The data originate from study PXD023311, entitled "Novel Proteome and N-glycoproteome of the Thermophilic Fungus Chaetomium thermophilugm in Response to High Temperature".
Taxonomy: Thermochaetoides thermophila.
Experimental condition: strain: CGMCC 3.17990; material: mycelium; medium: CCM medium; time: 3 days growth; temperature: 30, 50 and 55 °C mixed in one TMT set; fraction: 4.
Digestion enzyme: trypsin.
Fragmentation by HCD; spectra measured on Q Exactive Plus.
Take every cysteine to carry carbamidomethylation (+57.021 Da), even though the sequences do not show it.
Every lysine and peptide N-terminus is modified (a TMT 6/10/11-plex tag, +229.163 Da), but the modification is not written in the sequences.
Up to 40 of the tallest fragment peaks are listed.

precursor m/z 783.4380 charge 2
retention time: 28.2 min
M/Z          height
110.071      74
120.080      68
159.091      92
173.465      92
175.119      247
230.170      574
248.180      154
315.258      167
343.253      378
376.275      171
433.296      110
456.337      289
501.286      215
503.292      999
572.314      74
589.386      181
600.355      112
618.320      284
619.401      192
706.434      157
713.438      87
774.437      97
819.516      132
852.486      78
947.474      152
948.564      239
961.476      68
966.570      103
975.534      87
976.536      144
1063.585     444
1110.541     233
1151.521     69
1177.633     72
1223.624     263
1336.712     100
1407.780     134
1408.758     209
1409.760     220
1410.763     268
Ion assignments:
175.119: y1+ +R
503.292: y4+ +NTI
618.320: y5+ +N(deam)
947.474: y8+ +SLE
1110.541: y9+ +Y
1223.624: y10+ +L
343.253: b1+ +L
456.337: b2+ +L
619.401: b3+ +Y
706.434: b4+ +S
819.516: b5+ +L
948.564: b6+ +E
1063.585: b7+ +N(deam)
1177.633: b8+ +N
315.258: a1+
774.437: parent-H2O++
230.170: tag ion
Candidate: LLYSLEN(deam)NTIR
How sure: almost certain, 99%
PTMs: deamidation on N7
Monoisotopic mass: 1564.8664 Da
Precursor mass error: -3.1 ppm
Backbone bonds with an ion: 9 of 10
Protein match: C-1-tetrahydrofolate synthase, cytoplasmic (CTHT_0045900, G0S9H4)
Protein positions: 952-962
Measured neutral mass: 1564.861 Da
Order taken from the database: T9-I10